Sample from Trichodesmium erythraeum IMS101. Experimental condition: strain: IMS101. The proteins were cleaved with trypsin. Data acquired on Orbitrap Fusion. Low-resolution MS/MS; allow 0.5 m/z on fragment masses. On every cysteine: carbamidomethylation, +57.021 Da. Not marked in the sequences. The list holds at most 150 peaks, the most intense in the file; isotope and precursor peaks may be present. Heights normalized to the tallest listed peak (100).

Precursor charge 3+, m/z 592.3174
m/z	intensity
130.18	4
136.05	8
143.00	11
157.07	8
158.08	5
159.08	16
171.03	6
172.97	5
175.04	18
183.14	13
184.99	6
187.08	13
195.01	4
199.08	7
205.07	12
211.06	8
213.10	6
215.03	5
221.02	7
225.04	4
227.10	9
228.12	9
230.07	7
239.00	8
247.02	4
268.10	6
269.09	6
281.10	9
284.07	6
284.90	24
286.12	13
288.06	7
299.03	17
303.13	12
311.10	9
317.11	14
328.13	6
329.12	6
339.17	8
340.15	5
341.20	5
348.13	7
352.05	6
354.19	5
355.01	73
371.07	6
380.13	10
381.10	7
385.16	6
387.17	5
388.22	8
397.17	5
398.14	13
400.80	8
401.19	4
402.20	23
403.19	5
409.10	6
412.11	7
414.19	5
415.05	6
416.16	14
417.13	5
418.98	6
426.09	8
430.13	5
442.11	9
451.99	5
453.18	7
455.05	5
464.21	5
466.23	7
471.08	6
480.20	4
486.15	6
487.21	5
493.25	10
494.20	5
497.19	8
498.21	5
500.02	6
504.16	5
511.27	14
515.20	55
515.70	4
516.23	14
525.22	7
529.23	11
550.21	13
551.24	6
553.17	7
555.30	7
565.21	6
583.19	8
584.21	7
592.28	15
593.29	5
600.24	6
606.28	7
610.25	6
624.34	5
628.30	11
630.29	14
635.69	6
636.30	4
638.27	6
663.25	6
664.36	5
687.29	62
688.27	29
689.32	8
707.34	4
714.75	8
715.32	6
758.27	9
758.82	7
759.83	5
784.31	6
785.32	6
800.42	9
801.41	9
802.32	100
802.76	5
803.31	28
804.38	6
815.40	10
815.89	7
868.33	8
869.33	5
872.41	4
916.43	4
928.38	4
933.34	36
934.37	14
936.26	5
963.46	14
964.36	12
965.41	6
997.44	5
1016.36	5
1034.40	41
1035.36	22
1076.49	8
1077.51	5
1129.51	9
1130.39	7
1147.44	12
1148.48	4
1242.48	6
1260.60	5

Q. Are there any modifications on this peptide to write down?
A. No, there is none to report.

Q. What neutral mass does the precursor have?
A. The m/z less the proton mass (1.00728), all multiplied by 3, is 1773.930 Da.

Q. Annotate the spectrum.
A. 175.04 y1; 303.13 y2; 402.20 y3; 630.29 y5; 687.29 y6; 802.32 y7; 933.34 y8; 1034.40 y9; 1147.44 y10; 187.08 b2; 288.06 b3; 416.16 b5; 628.30 b7; 157.07 y1-H2O; 385.16 y3-NH3; 784.31 y7-H2O; 1129.51 y10-H2O; 398.14 b5-H2O; 610.25 b7-H2O; 159.08 a2; 317.11 a4; 515.20 b6 or y4; 403.19 y3 isotope; 417.13 b5 isotope; 688.27 y6 isotope; 934.37 y8 isotope; 1035.36 y9 isotope; 1130.39 y10-H2O isotope; 1148.48 y10 isotope

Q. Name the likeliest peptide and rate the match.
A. VSTGAVLLTMDGDLVQR, 99%

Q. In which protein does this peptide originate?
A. DNA-directed RNA polymerase subunit beta' (rpoC2, Q110H3), residues 1003 to 1019.

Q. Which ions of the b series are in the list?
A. b2, b3, b5 and b7.

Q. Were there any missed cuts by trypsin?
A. No, none.